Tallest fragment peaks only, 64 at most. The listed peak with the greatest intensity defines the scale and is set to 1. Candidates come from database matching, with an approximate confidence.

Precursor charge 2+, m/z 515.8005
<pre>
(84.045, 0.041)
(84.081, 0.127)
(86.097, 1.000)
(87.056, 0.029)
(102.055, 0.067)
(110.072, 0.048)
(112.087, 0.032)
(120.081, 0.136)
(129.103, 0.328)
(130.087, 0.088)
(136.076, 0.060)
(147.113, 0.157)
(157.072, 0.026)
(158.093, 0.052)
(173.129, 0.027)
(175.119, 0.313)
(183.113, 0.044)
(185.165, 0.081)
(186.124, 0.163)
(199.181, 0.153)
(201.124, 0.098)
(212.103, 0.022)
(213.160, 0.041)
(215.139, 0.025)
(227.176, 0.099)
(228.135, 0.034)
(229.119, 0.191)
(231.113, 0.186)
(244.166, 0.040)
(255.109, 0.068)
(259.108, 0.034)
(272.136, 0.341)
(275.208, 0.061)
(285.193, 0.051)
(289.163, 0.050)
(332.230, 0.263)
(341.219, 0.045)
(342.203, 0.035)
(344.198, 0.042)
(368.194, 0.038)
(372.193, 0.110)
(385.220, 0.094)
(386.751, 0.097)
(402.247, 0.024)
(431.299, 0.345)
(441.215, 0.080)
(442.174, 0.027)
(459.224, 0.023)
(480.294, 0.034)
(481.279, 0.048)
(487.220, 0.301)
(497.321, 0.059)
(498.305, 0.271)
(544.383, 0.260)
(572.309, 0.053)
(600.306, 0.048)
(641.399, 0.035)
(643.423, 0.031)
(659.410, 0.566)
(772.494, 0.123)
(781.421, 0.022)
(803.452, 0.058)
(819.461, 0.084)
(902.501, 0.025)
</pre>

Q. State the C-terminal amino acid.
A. Residue: lysine (K).

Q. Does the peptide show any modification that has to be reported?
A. Yes, cyclisation to pyroglutamate on the N-terminus.

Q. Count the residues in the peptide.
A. 9 amino acid residues.

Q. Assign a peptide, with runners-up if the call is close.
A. {"[Glu->pyro-Glu]-EFLDIVGKK": "99%"}

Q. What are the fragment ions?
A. 147.113 is y1 | 275.208 is y2 | 332.230 is y3 | 431.299 is y4 | 544.383 is y5 | 659.410 is y6 | 772.494 is y7 | 386.751 is y7++ | 259.108 is b2 | 372.193 is b3 | 487.220 is b4 | 600.306 is b5 | 129.103 is y1-H2O | 130.087 is y1-NH3 | 641.399 is y6-H2O | 84.045 is a1 | 231.113 is a2 | 344.198 is a3 | 459.224 is a4 | 572.309 is a5 | 185.165 is int(IV-CO) | 186.124 is int(GK) | 201.124 is int(LD-CO) | 213.160 is int(IV) | 229.119 is int(LD) | 285.193 is int(VGK) | 342.203 is int(LDI) | 84.081 is immonium K-NH3 | 86.097 is immonium L/I | 102.055 is immonium E | 120.081 is immonium F

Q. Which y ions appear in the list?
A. y1, y2, y3, y4, y5, y6 and y7.

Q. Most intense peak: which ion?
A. The peak at m/z 86.097 comes from immonium L/I, that is, the immonium ion of leucine or isoleucine.

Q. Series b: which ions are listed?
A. b2, b3, b4 and b5.